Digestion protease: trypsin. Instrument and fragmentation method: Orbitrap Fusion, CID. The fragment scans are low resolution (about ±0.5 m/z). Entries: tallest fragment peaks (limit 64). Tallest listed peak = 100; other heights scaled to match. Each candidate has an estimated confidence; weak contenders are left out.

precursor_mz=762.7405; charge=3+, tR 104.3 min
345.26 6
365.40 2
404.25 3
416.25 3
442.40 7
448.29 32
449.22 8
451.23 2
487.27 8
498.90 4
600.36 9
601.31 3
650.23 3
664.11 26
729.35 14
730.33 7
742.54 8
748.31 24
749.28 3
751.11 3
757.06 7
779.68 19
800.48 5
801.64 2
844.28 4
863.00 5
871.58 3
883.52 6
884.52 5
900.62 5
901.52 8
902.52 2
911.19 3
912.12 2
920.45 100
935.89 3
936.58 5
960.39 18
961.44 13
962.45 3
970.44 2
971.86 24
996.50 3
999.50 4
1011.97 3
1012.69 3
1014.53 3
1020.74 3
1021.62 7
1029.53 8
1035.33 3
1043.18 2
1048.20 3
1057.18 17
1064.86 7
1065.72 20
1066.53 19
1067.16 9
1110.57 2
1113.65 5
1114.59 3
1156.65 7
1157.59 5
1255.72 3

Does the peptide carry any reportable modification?
Affirmative: a TMT 6/10/11-plex tag on the N-terminus.

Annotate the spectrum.
| m/z | ion |
|---|---|
| 448.29 | y4 |
| 960.39 | y8 |
| 779.68 | y14²⁺ |
| 900.62 | y16²⁺ +LE |
| 971.86 | y18²⁺ +AA |
| 345.26 | b1 +(tmt)-D |
| 416.25 | b2 +A |
| 487.27 | b3 +A |
| 600.36 | b4 +L |
| 729.35 | b5 +E |
| 800.48 | b6 +A |
| 901.52 | b7 +T |
| 1014.53 | b8 +L |
| 1113.65 | b9 +V |
| 664.11 | b11²⁺ +GR |
| 920.45 | b15²⁺ |
| 883.52 | b7-H2O |
| 449.22 | y4 13C |
| 601.31 | b4 13C |
| 730.33 | b5 13C |
| 801.64 | b6 13C |
| 902.52 | b7 13C |
| 961.44 | y8 13C |
| 1114.59 | b9 13C |

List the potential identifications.
(tmt)-DAALEATLVGRPWNDTTAR
Match confidence: 99%

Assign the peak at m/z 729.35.
It is b5 at m/z 729.35: the first 5 residues (DAALE), charge 1+.

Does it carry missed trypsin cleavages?
Zero.

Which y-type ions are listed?
y4, y8, y14, y16 and y18.

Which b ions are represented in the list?
b1, b2, b3, b4, b5, b6, b7, b8, b9, b11 and b15.